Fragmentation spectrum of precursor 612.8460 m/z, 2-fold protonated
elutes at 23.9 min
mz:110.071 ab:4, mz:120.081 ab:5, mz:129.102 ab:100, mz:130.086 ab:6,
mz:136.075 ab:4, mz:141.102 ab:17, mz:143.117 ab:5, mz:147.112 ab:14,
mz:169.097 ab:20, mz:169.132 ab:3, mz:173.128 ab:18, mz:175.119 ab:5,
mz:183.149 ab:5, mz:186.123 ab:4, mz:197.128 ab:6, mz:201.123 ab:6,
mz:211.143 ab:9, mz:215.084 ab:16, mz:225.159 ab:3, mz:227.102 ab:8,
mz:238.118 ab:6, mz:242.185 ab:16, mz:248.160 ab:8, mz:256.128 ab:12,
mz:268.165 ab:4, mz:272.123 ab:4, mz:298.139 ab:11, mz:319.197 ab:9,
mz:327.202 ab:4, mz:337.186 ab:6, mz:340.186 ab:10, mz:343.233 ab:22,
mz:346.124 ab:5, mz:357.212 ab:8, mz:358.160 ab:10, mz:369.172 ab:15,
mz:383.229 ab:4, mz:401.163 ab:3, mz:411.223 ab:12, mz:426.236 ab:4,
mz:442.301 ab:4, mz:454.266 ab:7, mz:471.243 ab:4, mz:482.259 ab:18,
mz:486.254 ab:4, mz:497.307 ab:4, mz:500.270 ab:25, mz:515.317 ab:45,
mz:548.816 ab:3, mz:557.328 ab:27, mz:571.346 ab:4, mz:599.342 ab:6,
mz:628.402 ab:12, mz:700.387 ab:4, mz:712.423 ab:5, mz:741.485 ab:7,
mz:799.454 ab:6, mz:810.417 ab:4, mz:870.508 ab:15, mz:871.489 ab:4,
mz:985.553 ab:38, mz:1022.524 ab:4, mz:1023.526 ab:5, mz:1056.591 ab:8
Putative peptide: PASVAVEEVPVK, probability 99%
Modified residues: none; Elemental formula: C55H93N13O18; Calculated mass: 1223.6762 Da; Precursor mass error: +1.1 ppm; Explained intensity: 36%; Observed mass: 1223.677 Da; Order taken from the database: P1-A2, V4-A5, P10-V11
Explained peaks: y1-H2O 129.102 | y3 343.233 | b2 169.097 | a2 141.102 | y1 147.112 | b3 256.128 | VEE internal 358.160 | SVAV internal 357.212 | y10 1056.591 | b4-H2O 337.186 | y1-NH3 130.086 | b3-H2O 238.118 | y7 799.454 | y4 442.301 | y5 571.346 | y6 700.387 | b5 426.236

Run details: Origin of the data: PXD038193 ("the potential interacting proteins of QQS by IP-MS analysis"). Sampled organism(s): Arabidopsis thaliana. Experimental condition: material: anthers; time: flower stage 12-15; genotype: QQS overexpression (35S:QQS-Flag); extract: anti-FLAG immunoprecipitation. Proteins were digested with trypsin. These are HCD spectra acquired on LTQ.